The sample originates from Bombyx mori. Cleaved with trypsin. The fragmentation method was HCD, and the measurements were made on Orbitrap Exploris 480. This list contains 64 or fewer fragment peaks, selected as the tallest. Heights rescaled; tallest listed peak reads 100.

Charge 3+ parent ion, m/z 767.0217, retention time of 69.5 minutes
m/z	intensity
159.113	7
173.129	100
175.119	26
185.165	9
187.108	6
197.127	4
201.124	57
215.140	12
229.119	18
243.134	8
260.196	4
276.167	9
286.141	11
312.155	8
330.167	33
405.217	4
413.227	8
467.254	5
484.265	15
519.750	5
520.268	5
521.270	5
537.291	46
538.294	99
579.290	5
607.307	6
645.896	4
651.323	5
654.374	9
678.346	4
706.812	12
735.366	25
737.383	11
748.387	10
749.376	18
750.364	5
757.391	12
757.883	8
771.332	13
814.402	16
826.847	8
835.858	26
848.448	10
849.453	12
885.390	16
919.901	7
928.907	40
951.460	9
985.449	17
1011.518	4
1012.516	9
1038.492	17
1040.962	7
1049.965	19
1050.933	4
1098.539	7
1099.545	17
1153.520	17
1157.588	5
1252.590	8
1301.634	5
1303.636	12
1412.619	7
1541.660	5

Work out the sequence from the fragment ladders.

Precursor record: m/z 767.0217 | charge 3+ | neutral mass 2298.043 Da.

Starting from water plus a proton (19.018), the y series reads from the C-terminus:
y1 175.119: +156.101 = R
y2 276.167: +101.048 = T
y3 413.227: +137.060 = H
y4 484.265: +71.038 = A
y6 654.374: +170.109 = a gap, perhaps A + V, or G + L/I
y7 814.402: +160.028 = C(+57.02)
y8 951.460: +137.058 = H
y9 1038.492: +87.032 = S
y10 1153.520: +115.028 = D
y11 1252.590: +99.070 = V
y12 1412.619: +160.029 = C(+57.02)
y13 1541.660: +129.041 = E
Interval from the last y ion to the full peptide (MH+): 757.39 = an unresolved gap

b-ion ladder, read starting at the N-terminus, from a single proton (1.007):
b2 201.124: +200.117 = a gap, perhaps L/I + S, or T + V
b3 330.167: +129.043 = E

Given the precursor mass, the b ion at 330.167 and the y ion at 1541.660 break bonds that are 428.23 apart: an unresolved gap

Together the steps give <200.117>E<428.23>EC(cam)VDSHC(cam)<170.109>AHTR, with each open stretch written as its mass.

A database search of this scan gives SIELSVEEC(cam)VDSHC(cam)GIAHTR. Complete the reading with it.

200.117 = SI (calculated 200.116)
428.23 = LSVE (calculated 428.227)
170.109 = GI (calculated 170.106)
Whole peptide: calculated 2298.037 Da, measured 2298.043.

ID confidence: 99%
Peak annotations:
ion	m/z
int(SV-CO)	159.113
a2	173.129
y1	175.119
int(SV)	187.108
b2	201.124
int(IE-CO)	215.140
int(IE)	243.134
y2	276.167
b3-H2O	312.155
b3	330.167
y3	413.227
y4	484.265
y9(2+)	519.750
y6	654.374
y12(2+)	706.812
y13(2+)	771.332
y7	814.402
y14-H2O(2+)	826.847
y14(2+)	835.858
y15(2+)	885.390
y16-H2O(2+)	919.901
y16(2+)	928.907
y8	951.460
y17(2+)	985.449
y9	1038.492
y18-H2O(2+)	1040.962
y18(2+)	1049.965
y10	1153.520
y11	1252.590
y12	1412.619
y13	1541.660
Apparently also in the isolation window: VEGFSYLGAGNSTTK [z=2] - b2 229.119, b3 286.141, y6 607.307, y7 678.346, y8 735.366, y9 848.448, y10 1011.518, y11 1098.539